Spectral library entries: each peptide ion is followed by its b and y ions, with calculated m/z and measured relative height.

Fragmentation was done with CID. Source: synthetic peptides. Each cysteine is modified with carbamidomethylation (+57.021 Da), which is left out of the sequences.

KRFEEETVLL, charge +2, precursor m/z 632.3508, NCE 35
<245.186, 10.91> (y(2))
<285.203, 2.10> (b(2))
<344.254, 0.55> (y(3))
<345.682, 0.51> (b(5)^2+)
<410.203, 2.70> (b(6)^2+)
<432.272, 0.54> (b(3))
<445.302, 0.77> (y(4))
<460.727, 6.00> (b(7)^2+)
<510.261, 56.45> (b(8)^2+)
<561.314, 5.02> (b(4))
<566.803, 100.00> (b(9)^2+)
<574.345, 2.09> (y(5))
<690.357, 6.25> (b(5))
<703.387, 0.55> (y(6))
<819.400, 9.08> (b(6))
<832.430, 0.06> (y(7))
<920.447, 5.18> (b(7))
<979.498, 0.31> (y(8))
<1019.516, 32.13> (b(8))
<1132.600, 2.35> (b(9))
<1135.599, 1.06> (y(9))

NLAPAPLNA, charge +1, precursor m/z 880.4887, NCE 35
<299.171, 1.24> (b(3))
<317.182, 0.30> (y(3))
<396.224, 0.94> (b(4))
<414.235, 36.35> (y(4))
<467.261, 2.39> (b(5))
<485.272, 1.30> (y(5))
<564.314, 2.22> (b(6))
<582.325, 100.00> (y(6))
<653.362, 20.91> (y(7))
<677.398, 7.43> (b(7))
<766.446, 1.12> (y(8))
<791.441, 6.49> (b(8))

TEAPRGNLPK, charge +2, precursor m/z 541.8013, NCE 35
<231.098, 7.32> (b(2))
<244.166, 23.35> (y(2))
<302.135, 2.44> (b(3))
<357.250, 2.10> (y(3))
<391.238, 8.25> (y(7)^2+)
<399.187, 0.28> (b(4))
<420.222, 1.90> (b(8)^2+)
<426.756, 100.00> (y(8)^2+)
<468.749, 3.38> (b(9)^2+)
<471.293, 0.61> (y(4))
<491.277, 2.58> (y(9)^2+)
<528.314, 1.90> (y(5))
<555.289, 1.26> (b(5))
<612.310, 0.30> (b(6))
<684.415, 0.80> (y(6))
<726.353, 5.54> (b(7))
<781.468, 10.83> (y(7))
<839.437, 72.61> (b(8))
<852.505, 12.35> (y(8))
<936.490, 0.68> (b(9))
<981.548, 0.17> (y(9))

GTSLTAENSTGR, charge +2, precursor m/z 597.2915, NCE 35
<175.119, 1.93> (y(1))
<232.140, 14.64> (y(2))
<246.108, 2.48> (b(3))
<332.156, 0.77> (y(6)^2+)
<333.188, 23.35> (y(3))
<359.193, 10.87> (b(4))
<367.675, 0.41> (y(7)^2+)
<418.199, 2.05> (y(8)^2+)
<420.220, 56.88> (y(4))
<460.240, 26.46> (b(5))
<474.741, 16.98> (y(9)^2+)
<518.257, 38.11> (y(10)^2+)
<531.277, 26.83> (b(6))
<534.263, 53.37> (y(5))
<568.781, 2.62> (y(11)^2+)
<660.320, 20.07> (b(7))
<663.306, 69.34> (y(6))
<734.343, 86.38> (y(7))
<774.363, 26.39> (b(8))
<835.390, 100.00> (y(8))
<861.395, 10.74> (b(9))
<948.474, 9.82> (y(9))
<962.443, 11.99> (b(10))
<1019.464, 3.50> (b(11))
<1035.506, 5.36> (y(10))

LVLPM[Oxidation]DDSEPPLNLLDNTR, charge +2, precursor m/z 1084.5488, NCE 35
<326.244, 0.16> (b(3))
<390.210, 2.68> (y(3))
<423.297, 0.09> (b(4))
<505.237, 3.91> (y(4))
<528.296, 0.05> (y(9)^2+)
<570.332, 0.28> (b(5))
<576.822, 0.63> (y(10)^2+)
<618.321, 3.61> (y(5))
<641.344, 0.06> (y(11)^2+)
<685.359, 0.93> (b(6))
<731.405, 3.66> (y(6))
<742.373, 0.13> (y(13)^2+)
<799.886, 0.09> (y(14)^2+)
<800.386, 1.34> (b(7))
<845.448, 5.32> (y(7))
<873.404, 0.39> (y(15)^2+)
<887.418, 0.95> (b(8))
<921.931, 100.00> (y(16)^2+)
<958.532, 0.72> (y(8))
<978.473, 36.79> (y(17)^2+)
<1016.461, 18.58> (b(9))
<1028.007, 0.28> (y(18)^2+)
<1055.584, 3.27> (y(9))
<1113.513, 0.64> (b(10))
<1152.637, 59.81> (y(10))
<1210.566, 0.31> (b(11))
<1281.680, 3.23> (y(11))
<1323.650, 2.22> (b(12))
<1368.712, 5.79> (y(12))
<1437.693, 1.37> (b(13))
<1483.739, 3.06> (y(13))
<1550.777, 1.57> (b(14))
<1598.766, 1.49> (y(14))
<1663.861, 1.75> (b(15))
<1745.801, 0.25> (y(15))
<1778.888, 1.11> (b(16))
<1842.854, 2.66> (y(16))
<1892.931, 0.34> (b(17))
<1955.938, 0.18> (y(17))
<1993.979, 0.34> (b(18))

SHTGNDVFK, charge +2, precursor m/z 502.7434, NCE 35
<147.113, 1.55> (y(1))
<192.087, 0.04> (b(4)^2+)
<225.098, 60.64> (b(2))
<249.109, 0.70> (b(5)^2+)
<294.181, 6.68> (y(2))
<326.146, 11.50> (b(3))
<340.174, 1.35> (y(6)^2+)
<356.156, 1.77> (b(7)^2+)
<383.167, 1.73> (b(4))
<393.250, 16.36> (y(3))
<459.227, 16.61> (y(8)^2+)
<497.210, 3.52> (b(5))
<508.277, 0.83> (y(4))
<612.237, 11.24> (b(6))
<622.320, 2.99> (y(5))
<679.341, 47.75> (y(6))
<711.306, 8.75> (b(7))
<780.389, 100.00> (y(7))
<858.374, 9.59> (b(8))
<917.448, 0.25> (y(8))

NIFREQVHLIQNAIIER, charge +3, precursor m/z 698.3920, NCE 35
<209.126, 0.40> (y(3)^2+)
<228.134, 1.37> (b(2))
<266.156, 0.08> (b(4)^2+)
<301.187, 0.47> (y(5)^2+)
<304.162, 3.71> (y(2))
<358.208, 0.20> (y(6)^2+)
<375.203, 0.44> (b(3))
<394.706, 0.24> (b(6)^2+)
<417.246, 9.00> (y(3))
<422.238, 0.74> (y(7)^2+)
<444.240, 0.88> (b(7)^2+)
<478.780, 0.49> (y(8)^2+)
<512.770, 100.00> (b(8)^2+)
<530.330, 15.15> (y(4))
<531.304, 6.05> (b(4))
<535.322, 2.26> (y(9)^2+)
<569.312, 82.03> (b(9)^2+)
<601.367, 20.02> (y(5))
<603.851, 30.98> (y(10)^2+)
<625.854, 54.79> (b(10)^2+)
<653.385, 6.63> (y(11)^2+)
<660.346, 6.29> (b(5))
<689.883, 22.42> (b(11)^2+)
<715.410, 35.99> (y(6))
<717.415, 3.93> (y(12)^2+)
<746.905, 19.58> (b(12)^2+)
<781.936, 0.60> (y(13)^2+)
<782.423, 33.15> (b(13)^2+)
<788.405, 9.47> (b(6))
<838.965, 19.81> (b(14)^2+)
<843.468, 80.52> (y(7))
<887.473, 59.18> (b(7))
<895.507, 10.99> (b(15)^2+)
<933.521, 32.98> (y(15)^2+)
<956.552, 87.55> (y(8))
<960.029, 18.91> (b(16)^2+)
<990.063, 0.68> (y(16)^2+)
<1024.532, 17.65> (b(8))
<1069.636, 41.02> (y(9))
<1137.616, 4.90> (b(9))
<1206.695, 3.19> (y(10))
<1250.700, 3.12> (b(10))
<1378.759, 0.56> (b(11))
<1433.822, 0.06> (y(12))
<1563.839, 0.14> (b(13))
<1676.923, 0.07> (b(14))